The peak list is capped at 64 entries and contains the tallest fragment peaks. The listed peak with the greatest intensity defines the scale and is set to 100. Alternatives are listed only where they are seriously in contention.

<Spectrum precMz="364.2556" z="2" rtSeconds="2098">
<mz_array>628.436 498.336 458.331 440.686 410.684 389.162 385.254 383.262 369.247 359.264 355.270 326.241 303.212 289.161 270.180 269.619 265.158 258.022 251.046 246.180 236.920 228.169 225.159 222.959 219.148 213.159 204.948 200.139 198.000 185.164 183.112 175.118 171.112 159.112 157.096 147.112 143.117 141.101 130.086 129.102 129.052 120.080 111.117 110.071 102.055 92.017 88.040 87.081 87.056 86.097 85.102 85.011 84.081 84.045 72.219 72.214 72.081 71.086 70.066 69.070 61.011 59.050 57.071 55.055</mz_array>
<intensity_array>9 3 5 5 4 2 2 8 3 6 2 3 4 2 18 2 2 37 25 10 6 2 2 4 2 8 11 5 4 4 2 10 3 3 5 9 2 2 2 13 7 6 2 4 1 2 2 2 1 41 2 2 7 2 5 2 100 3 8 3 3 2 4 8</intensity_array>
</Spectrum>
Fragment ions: y1 = 147.112, y2 = 246.180, y3 = 359.264, y4 = 458.331, y6 = 628.436, b2 = 157.096, b3 = 270.180, b4 = 369.247, y1-NH3 = 130.086, y2-H2O = 228.169, a2 = 129.102, internal GI-CO = 143.117, internal GI = 171.112, internal IV-CO = 185.164, internal IV = 213.159, internal IVL = 326.241, internal GIVL = 383.262, V immonium = 72.081, K-NH3 immonium = 84.081, L/I immonium = 86.097
Candidates, best first:
* VGIVLVK: 99%
Chemical formula: C35H66N8O8
Theoretical neutral mass: 726.5004 Da
Share of listed intensity explained: 55%
Cleavages seen: 6 of 6
Residues whose order the peaks leave open: none

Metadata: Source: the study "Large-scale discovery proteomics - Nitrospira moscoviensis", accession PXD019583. Sample organism: Nitrospira moscoviensis. Conditions of this sample: run type: fraction series; strain: M-1; genome: NZ_CP011801.1; material: cells; medium: NOB mineral salts medium with nitrite; setting: membrane bioreactor, steady state; extract: soluble protein fraction, high pH reversed-phase fractionated; fraction: high pH fraction 5. The enzyme used for digestion was trypsin. Mass spectrometer used: Q Exactive.